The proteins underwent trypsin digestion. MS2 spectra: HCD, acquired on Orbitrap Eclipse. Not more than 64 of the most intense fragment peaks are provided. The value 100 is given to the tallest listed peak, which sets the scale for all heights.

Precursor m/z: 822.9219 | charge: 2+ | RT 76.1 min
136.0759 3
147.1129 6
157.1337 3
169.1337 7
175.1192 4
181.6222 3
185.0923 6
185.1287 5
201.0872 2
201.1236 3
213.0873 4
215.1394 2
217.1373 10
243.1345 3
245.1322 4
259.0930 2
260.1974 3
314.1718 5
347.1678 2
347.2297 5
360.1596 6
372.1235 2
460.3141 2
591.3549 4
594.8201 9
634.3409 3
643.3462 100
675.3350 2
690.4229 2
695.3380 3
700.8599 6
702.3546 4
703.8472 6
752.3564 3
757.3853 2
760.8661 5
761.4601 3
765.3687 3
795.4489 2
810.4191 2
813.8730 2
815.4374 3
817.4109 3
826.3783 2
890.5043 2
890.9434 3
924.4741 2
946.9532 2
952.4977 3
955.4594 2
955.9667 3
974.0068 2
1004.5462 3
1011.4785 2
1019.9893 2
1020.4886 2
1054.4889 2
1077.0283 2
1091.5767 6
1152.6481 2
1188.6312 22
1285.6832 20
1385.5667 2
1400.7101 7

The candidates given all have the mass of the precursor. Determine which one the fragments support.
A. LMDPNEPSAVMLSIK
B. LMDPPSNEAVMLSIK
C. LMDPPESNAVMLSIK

Choose B, LMDPPSNEAVMLSIK. For the b and y ions, the match counts are 16 for A, 19 for B and 17 for C.

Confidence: 99%
Fragment annotation:
643.3462 → y12++
1188.6312 → y11
1285.6832 → y12
217.1373 → a2
594.8201 → y11++
1400.7101 → y13
185.0923 → int(PS)
147.1129 → y1
1091.5767 → y10
700.8599 → y13++
360.1596 → b3
347.2297 → y3
591.3549 → y5
245.1322 → b2
213.0873 → int(DP)
761.4601 → y7
201.1236 → int(LS)
634.3409 → y12-H2O++
1004.5462 → y9
260.1974 → y2
890.5043 → y8
460.3141 → y4
1054.4889 → b10
201.0872 → int(EA)
690.4229 → y6